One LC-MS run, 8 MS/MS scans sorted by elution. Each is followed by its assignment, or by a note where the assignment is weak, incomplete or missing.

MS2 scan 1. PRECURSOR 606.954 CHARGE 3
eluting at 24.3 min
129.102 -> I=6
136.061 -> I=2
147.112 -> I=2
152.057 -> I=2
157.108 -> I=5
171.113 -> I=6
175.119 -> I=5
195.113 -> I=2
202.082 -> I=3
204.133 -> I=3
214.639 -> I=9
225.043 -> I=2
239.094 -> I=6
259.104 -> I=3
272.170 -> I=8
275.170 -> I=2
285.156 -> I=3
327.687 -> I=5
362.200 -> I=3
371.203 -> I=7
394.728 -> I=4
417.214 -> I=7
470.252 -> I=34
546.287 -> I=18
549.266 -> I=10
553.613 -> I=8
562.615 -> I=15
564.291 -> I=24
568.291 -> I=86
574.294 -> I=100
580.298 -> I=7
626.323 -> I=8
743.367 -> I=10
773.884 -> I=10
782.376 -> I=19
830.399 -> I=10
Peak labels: 157.108 is y1-H2O, 175.119 is y1, 214.639 is y3++, 272.170 is y2, 327.687 is y5++, 362.200 is y6-H2O++, 371.203 is y6++, 470.252 is y8++, 574.294 is p-H3PO4+++, 626.323 is b6, 773.884 is b15-H3PO4++, 782.376 is b8-H3PO4
Proposed peptide: RPAEATSS(ph)PTSPERPR, 80% or RPAEATS(ph)SPTSPERPR, 10%
From protein: Multiple myeloma tumor-associated protein 2 (MMTAG2, Q9BU76) | Taxon: Homo sapiens | Neutral mass: 1817.840 Da

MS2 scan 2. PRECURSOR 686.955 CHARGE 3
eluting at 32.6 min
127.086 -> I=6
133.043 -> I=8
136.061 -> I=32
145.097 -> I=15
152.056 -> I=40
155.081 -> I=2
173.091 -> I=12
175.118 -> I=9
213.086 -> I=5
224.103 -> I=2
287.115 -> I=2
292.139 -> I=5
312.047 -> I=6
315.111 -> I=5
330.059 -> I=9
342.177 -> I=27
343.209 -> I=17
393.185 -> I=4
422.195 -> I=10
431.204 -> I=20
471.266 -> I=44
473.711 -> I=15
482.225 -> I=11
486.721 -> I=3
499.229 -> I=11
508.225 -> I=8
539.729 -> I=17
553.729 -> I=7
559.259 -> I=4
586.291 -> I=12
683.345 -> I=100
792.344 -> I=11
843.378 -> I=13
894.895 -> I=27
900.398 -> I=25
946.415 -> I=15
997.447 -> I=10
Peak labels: 133.043 is imm. C(cam), 145.097 is a2, 155.081 is b2-H2O, 173.091 is b2, 175.118 is y1, 213.086 is int. PD, 292.139 is int. PGH, 315.111 is int. PGC(cam), 342.177 is y6++, 343.209 is y3, 393.185 is int. TPGH, 422.195 is y7++, 471.266 is y4, 499.229 is y9++, 586.291 is y5, 683.345 is y6, 843.378 is y7, 894.895 is y17-H3PO4++, 900.398 is y8, 997.447 is y9
Proposed peptide: ATPGHTGC(cam)LS(ph)PGC(cam)PDQPAR, 95%
From protein: PIDD1 alternative open reading frame protein (PIDD1, C0HMD6) | Taxon: Homo sapiens | Neutral mass: 2057.843 Da

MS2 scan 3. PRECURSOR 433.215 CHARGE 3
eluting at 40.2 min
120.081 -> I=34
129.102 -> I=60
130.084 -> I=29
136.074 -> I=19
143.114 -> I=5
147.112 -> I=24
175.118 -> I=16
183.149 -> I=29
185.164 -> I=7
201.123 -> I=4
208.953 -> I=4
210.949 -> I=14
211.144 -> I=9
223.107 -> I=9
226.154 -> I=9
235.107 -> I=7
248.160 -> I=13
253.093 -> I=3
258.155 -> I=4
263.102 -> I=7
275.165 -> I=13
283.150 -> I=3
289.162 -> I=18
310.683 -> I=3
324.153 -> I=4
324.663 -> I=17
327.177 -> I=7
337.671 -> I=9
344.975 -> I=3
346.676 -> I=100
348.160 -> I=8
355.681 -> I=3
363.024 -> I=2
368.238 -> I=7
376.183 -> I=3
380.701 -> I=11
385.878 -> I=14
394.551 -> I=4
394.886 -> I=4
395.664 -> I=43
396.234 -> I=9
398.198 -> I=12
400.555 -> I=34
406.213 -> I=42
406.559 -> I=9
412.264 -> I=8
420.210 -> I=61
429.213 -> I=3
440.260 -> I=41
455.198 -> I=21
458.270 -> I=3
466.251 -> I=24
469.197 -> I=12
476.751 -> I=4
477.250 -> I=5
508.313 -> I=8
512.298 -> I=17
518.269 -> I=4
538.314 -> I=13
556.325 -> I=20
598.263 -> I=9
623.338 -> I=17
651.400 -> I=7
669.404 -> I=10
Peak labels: 120.081 is imm. F, 129.102 is y1-H2O, 130.084 is y1-NH3, 147.112 is y1, 235.107 is int. DF-CO, 248.160 is y2, 253.093 is int. HD, 258.155 is b2, 263.102 is int. DF, 289.162 is b5-H3PO4++, 327.177 is b3-H3PO4, 346.676 is b6-H3PO4++, 376.183 is int. DFL, 380.701 is y6++, 395.664 is b6++, 400.555 is p-H3PO4+++, 420.210 is b7-H3PO4++, 440.260 is b4-H3PO4, 469.197 is b7++, 476.751 is b8-H3PO4++, 477.250 is b8-H3PO4++ isotope, 508.313 is y4, 623.338 is y5
Proposed peptide: RTS(ph)IHDFLTK, 95%
From protein: Girdin (CCDC88A, Q3V6T2) | Taxon: Homo sapiens | Neutral mass: 1296.623 Da

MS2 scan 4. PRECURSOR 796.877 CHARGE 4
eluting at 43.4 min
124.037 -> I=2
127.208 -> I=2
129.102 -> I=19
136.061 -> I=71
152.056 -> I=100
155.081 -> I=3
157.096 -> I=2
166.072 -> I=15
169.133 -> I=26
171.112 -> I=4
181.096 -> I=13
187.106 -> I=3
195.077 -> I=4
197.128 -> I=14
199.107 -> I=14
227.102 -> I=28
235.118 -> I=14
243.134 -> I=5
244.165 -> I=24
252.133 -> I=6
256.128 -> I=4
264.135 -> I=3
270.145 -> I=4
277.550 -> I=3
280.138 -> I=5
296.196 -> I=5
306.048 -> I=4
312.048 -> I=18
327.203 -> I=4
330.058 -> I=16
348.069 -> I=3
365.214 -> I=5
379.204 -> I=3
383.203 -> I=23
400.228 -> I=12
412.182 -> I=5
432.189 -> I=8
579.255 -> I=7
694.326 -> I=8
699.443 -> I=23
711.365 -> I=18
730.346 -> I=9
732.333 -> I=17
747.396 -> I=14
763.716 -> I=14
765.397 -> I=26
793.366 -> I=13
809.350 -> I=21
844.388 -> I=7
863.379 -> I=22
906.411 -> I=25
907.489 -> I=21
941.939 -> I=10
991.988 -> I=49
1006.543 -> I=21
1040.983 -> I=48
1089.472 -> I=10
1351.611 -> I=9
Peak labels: 129.102 is y1-H2O, 244.165 is y2, 252.133 is int. PTA-H2O, 256.128 is b3-H2O, 270.145 is int. PTA, 296.196 is int. PVV, 327.203 is y3-H3PO4, 694.326 is y19+++, 711.365 is b7-H3PO4, 732.333 is y6-NH3, 793.366 is y14++, 809.350 is b7, 906.411 is b8, 907.489 is b9-H3PO4, 941.939 is y17++, 991.988 is y19-H3PO4++, 1006.543 is b10-H3PO4, 1040.983 is y19++, 1351.611 is y12
Proposed peptide: SSVKT(ph)PEPVVPTAPEPHPTTSTDQPVT(ph)PK, 35% or S(ph)SVKTPEPVVPTAPEPHPTTSTDQPVT(ph)PK, 30% or SS(ph)VKTPEPVVPTAPEPHPTTSTDQPVT(ph)PK, 20% or none of these, 15%
From protein: Mediator of DNA damage checkpoint protein 1 (MDC1, Q14676) | Taxon: Homo sapiens | Neutral mass: 3183.479 Da

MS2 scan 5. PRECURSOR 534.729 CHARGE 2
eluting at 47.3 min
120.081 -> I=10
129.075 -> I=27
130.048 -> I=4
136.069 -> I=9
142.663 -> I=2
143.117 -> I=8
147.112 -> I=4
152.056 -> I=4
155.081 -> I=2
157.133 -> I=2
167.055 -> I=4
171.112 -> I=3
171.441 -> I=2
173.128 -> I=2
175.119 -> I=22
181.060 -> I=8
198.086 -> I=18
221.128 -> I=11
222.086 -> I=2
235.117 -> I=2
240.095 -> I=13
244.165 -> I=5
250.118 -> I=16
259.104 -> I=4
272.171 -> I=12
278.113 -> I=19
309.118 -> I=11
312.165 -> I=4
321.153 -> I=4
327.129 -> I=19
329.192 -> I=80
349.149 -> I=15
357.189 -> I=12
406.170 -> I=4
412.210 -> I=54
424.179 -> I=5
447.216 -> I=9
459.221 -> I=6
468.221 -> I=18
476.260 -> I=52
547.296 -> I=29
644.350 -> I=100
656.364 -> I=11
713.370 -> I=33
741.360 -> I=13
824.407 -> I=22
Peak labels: 120.081 is imm. F, 130.048 is b1, 155.081 is int. GP, 175.119 is y1, 240.095 is b2-H2O, 272.171 is y2, 312.165 is y3-NH3, 327.129 is b3-H3PO4, 329.192 is y3, 357.189 is y7-H3PO4++, 424.179 is b4-H3PO4, 476.260 is y4, 547.296 is y5, 644.350 is y6, 713.370 is y7-H3PO4
Proposed peptide: (ac)-SQS(ph)PAFGPR, 99%
From protein: Short transient receptor potential channel 6 (TRPC6, Q9Y210) | Taxon: Homo sapiens | Neutral mass: 1067.443 Da

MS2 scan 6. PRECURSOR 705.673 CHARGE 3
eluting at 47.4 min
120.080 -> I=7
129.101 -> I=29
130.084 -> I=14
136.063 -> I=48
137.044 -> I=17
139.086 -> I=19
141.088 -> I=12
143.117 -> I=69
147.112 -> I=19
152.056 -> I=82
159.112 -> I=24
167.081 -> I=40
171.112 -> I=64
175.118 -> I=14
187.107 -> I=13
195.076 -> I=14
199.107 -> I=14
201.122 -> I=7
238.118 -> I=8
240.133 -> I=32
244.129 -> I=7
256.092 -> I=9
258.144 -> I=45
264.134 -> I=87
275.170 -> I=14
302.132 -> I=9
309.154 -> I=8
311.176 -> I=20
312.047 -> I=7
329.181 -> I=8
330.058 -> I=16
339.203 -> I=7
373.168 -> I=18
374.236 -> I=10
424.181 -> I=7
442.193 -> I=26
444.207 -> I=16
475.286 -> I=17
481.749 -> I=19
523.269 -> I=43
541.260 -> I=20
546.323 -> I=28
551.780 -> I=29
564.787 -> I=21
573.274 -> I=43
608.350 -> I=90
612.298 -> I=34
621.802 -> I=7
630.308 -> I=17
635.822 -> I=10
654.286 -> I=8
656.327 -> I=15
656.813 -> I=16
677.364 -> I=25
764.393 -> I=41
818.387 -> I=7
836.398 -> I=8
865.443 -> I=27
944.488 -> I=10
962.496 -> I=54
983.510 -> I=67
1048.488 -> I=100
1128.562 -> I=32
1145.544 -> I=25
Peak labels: 129.101 is y1-H2O, 130.084 is y1-NH3, 143.117 is a2, 147.112 is y1, 171.112 is b2, 240.133 is b3-H2O, 244.129 is int. AAT, 258.144 is b3, 275.170 is y2, 302.132 is int. SVD, 329.181 is int. TVQ, 339.203 is b4-H2O, 373.168 is int. ASVD, 374.236 is y3, 475.286 is y4, 481.749 is y9++, 523.269 is y10-H3PO4++, 541.260 is b6-H2O, 546.323 is y5, 612.298 is b7-H2O, 630.308 is b7, 677.364 is y6, 764.393 is y7, 865.443 is y8, 944.488 is y9-H2O, 962.496 is y9
Proposed peptide: VASVDSAVAATT(ph)PTSMATVQK, 90% or VASVDSAVAAT(ph)TPTSMATVQK, 5%
From protein: Protein CUSTOS (CUSTOS, Q96C57) | Taxon: Homo sapiens | Neutral mass: 2113.997 Da

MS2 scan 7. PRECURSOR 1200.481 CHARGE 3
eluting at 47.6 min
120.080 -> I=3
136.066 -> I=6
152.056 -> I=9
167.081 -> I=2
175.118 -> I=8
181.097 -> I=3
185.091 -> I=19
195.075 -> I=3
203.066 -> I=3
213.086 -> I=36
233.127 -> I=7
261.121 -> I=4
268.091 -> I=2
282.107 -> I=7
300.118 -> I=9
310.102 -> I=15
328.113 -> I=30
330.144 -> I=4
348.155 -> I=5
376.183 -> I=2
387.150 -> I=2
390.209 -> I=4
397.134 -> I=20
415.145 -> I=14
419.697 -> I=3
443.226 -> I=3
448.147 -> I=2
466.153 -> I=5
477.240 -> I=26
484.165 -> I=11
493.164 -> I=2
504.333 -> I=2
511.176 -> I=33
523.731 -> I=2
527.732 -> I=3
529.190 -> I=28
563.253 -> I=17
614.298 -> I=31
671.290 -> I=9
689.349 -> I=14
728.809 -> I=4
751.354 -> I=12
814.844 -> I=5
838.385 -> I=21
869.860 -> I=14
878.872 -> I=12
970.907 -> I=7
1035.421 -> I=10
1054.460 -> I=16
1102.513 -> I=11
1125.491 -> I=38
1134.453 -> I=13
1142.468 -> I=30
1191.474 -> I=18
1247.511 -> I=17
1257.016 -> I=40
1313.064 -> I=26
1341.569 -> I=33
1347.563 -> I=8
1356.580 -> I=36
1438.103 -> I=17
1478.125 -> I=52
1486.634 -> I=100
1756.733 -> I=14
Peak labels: 175.118 is y1, 185.091 is a2, 195.075 is b2-H2O, 203.066 is int. DS, 213.086 is b2, 233.127 is int. PY-CO, 261.121 is int. PY, 300.118 is a3, 310.102 is b3-H2O, 328.113 is b3, 330.144 is int. PYS-H2O, 348.155 is int. PYS, 376.183 is y6++, 387.150 is a4, 390.209 is y3, 397.134 is b4-H2O, 415.145 is b4, 419.697 is y7++, 477.240 is y4, 511.176 is b5-H2O, 527.732 is y9++, 529.190 is b5, 563.253 is y10++, 614.298 is y5, 671.290 is y12++, 689.349 is int. PYSLLD, 728.809 is y13++, 751.354 is y6, 814.844 is y15++, 838.385 is y7, 869.860 is y16-H2O++, 878.872 is y16++, 970.907 is y18-H3PO4++, 1035.421 is y19-H3PO4++, 1054.460 is y9, 1102.513 is b10, 1125.491 is y10, 1257.016 is y23-H3PO4++, 1341.569 is y12, 1756.733 is y16
Proposed peptide: DPDSNPYSLLDNTES(ph)DQTADTDASESHHSTNR, 98%
From protein: RNA-binding protein FXR1 (FXR1, P51114) | Taxon: Homo sapiens | Neutral mass: 3598.421 Da

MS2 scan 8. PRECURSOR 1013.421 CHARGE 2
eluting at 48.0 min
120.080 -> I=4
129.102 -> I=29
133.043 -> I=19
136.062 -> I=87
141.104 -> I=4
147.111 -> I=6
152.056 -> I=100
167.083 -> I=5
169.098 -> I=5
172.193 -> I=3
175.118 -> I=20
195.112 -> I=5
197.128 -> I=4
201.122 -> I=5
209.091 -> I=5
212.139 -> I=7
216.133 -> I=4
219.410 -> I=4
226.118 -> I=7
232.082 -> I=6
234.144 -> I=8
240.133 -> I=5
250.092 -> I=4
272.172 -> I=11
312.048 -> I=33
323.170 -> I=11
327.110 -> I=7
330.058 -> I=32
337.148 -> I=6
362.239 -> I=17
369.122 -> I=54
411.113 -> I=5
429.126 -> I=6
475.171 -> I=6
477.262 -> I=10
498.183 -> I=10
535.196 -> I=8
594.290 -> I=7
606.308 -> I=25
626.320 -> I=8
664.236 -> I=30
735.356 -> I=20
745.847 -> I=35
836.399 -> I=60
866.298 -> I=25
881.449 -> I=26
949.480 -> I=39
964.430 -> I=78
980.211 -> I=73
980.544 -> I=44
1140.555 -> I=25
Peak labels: 129.102 is y1-H2O, 133.043 is imm. C(cam), 147.111 is y1, 209.091 is b2, 216.133 is y2-H2O, 234.144 is y2, 362.239 is y3, 369.122 is b3, 477.262 is y4, 535.196 is b5-H3PO4, 606.308 is y5, 664.236 is b6-H3PO4, 735.356 is y6, 836.399 is y7, 866.298 is b8-H3PO4, 949.480 is y8, 964.430 is p-H3PO4++
Proposed peptide: (pyro)-QPC(cam)PS(ph)ESDIITEEDKSK, 75% or (pyro)-QPC(cam)PSES(ph)DIITEEDKSK, 25%
From protein: PC4 and SFRS1-interacting protein (PSIP1, O75475) | Taxon: Homo sapiens | Neutral mass: 2024.827 Da

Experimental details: The sample was taken from Homo sapiens. Sample conditions: material: cancer cell line. Cleavage enzyme: trypsin. The instrument used was Q Exactive Plus.